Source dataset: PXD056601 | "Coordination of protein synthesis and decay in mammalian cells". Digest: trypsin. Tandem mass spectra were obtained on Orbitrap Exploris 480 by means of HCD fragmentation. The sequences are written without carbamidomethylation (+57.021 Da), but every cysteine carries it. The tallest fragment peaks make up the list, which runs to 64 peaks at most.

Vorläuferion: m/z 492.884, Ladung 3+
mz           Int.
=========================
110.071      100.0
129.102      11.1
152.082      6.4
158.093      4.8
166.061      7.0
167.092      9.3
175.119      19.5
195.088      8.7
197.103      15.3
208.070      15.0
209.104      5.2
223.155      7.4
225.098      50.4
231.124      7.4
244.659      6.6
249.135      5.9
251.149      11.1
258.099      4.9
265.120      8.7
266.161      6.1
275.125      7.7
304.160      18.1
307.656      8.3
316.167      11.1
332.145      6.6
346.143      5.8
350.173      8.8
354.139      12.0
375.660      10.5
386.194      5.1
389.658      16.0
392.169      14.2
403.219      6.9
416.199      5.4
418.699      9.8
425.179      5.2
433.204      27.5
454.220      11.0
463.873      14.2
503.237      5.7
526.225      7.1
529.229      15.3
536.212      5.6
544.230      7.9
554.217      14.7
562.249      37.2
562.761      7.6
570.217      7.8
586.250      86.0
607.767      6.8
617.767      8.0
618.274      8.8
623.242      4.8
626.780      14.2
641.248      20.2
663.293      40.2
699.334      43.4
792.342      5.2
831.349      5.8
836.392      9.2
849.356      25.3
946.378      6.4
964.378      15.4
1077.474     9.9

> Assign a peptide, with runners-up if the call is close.
SHESEAHLGHCGR (99%)

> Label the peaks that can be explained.
- 175.119: y1
- 392.169: y3
- 529.229: y4
- 265.120: y4 2+
- 586.250: y5
- 699.334: y6
- 350.173: y6 2+
- 836.392: y7
- 418.699: y7 2+
- 454.220: y8 2+
- 562.249: y10 2+
- 626.780: y11 2+
- 463.873: y12 3+
- 225.098: b2
- 354.139: b3
- 570.217: b5
- 641.248: b6
- 389.658: b7 2+
- 158.093: y1-NH3
- 617.767: y11-H2O 2+
- 623.242: b6-H2O
- 197.103: a2
- 167.092: int GH-CO
- 195.088: int GH
- 209.104: int AH
- 223.155: int HL-CO
- 251.149: int HL
- 425.179: int SEAH
- 110.071: Imm-H